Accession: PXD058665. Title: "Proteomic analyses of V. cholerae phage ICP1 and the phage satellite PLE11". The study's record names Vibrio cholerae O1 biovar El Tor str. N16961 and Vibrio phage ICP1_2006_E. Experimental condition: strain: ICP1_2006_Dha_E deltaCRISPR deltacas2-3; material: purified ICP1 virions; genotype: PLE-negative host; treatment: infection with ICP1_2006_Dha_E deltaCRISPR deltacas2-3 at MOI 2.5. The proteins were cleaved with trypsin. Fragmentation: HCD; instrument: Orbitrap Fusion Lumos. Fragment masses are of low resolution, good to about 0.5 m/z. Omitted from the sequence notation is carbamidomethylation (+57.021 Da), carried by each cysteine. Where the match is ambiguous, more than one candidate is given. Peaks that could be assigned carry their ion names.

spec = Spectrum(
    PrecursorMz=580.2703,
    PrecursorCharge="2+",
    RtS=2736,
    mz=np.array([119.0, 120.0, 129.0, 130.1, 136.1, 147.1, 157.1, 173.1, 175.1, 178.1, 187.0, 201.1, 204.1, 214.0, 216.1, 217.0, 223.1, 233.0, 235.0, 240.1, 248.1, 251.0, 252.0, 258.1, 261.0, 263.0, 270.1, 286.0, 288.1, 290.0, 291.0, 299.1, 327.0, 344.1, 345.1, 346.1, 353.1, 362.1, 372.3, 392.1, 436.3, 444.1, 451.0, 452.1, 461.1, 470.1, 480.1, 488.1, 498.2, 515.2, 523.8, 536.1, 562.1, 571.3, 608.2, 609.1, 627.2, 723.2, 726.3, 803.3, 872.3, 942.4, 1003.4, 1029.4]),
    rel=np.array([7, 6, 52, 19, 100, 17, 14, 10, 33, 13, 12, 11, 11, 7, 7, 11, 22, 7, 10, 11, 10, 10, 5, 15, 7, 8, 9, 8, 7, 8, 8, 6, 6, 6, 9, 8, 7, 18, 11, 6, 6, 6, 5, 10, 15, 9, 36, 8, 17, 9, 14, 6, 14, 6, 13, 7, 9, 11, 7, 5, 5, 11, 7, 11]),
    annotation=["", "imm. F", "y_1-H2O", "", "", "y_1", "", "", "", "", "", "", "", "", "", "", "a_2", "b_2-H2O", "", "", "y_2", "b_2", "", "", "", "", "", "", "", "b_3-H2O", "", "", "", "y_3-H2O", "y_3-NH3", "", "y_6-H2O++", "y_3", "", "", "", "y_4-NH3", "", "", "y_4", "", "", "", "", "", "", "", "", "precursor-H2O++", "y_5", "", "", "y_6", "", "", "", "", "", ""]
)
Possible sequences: {"YSGEDFVNTK": "confident"}
Modified residues: none
Cleavages seen: 7 of 9
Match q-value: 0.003
Source protein: Putative baseplate component (ORF73, F1D195)
Observed mass: 1158.526 Da